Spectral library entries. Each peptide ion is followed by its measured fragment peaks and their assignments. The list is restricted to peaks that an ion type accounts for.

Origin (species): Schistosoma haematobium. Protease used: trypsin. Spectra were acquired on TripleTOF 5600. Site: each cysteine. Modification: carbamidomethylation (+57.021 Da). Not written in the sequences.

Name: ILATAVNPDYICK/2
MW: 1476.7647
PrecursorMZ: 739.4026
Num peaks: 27
199.177 100 a2
227.173 84 b2
290.116 6 y2-NH3
298.211 21 b3
307.143 52 y2
327.130 5 int. NPD
343.198 9 int. ATAV
357.214 16 int. LATA
376.152 34 int. PDY
381.250 12 b4-H2O
399.261 9 b4
420.230 19 y3
442.306 6 a5
452.290 11 b5-H2O
470.301 10 b5
489.239 10 int. PDYI
490.198 14 int. NPDY
551.362 6 b6-H2O
569.370 5 b6
583.300 29 y4
649.273 5 int. PDYIC
683.420 4 b7
698.328 8 y5
795.388 85 y6
892.410 7 y7-NH3
909.438 56 y7
1008.509 42 y8
Probability correct: 0.99

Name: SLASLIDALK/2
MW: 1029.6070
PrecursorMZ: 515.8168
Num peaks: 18
130.087 3 y1-NH3
173.125 100 a2
201.119 46 b2
254.148 18 b3-H2O
260.195 8 y2
272.158 14 b3
300.159 10 int. IDA
331.236 15 y3
341.186 4 b4-H2O
342.202 8 int. LID
385.249 3 int. LASL
413.243 8 int. LIDA
446.264 16 y4
454.273 6 b5-H2O
559.350 19 y5
672.432 13 y6
759.474 41 y7
830.512 93 y8
Probability correct: 0.99